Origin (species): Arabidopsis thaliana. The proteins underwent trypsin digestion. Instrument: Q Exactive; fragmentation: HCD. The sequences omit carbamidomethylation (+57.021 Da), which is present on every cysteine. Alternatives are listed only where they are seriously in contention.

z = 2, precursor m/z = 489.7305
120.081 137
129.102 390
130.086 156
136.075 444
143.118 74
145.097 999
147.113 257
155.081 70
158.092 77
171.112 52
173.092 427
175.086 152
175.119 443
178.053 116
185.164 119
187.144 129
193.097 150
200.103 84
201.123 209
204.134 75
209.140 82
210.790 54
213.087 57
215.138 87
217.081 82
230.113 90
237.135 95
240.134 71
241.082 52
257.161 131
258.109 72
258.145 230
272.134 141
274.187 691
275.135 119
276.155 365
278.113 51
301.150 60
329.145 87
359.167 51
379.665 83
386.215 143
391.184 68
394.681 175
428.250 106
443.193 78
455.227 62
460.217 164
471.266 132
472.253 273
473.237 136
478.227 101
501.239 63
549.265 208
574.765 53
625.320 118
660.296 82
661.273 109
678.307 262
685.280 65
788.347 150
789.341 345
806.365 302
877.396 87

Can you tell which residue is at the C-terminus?
Lysine (K).

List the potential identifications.
#1 TAQEAW[+15.9949]EK (90%)

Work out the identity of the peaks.
* 147.113 = y1
* 276.155 = y2
* 478.227 = y3
* 549.265 = y4
* 275.135 = y4^2
* 678.307 = y5
* 806.365 = y6
* 877.396 = y7
* 173.092 = b2
* 301.150 = b3
* 129.102 = y1-18
* 130.086 = y1-17
* 258.145 = y2-18
* 460.217 = y3-18
* 660.296 = y5-18
* 789.341 = y6-17
* 394.681 = y6-18^2
* 155.081 = b2-18
* 145.097 = a2
* 200.103 = internal-AQ
* 230.113 = internal-QE-28
* 258.109 = internal-QE
* 329.145 = internal-AQE

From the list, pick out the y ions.
y1, y2, y3, y4, y5, y6 and y7.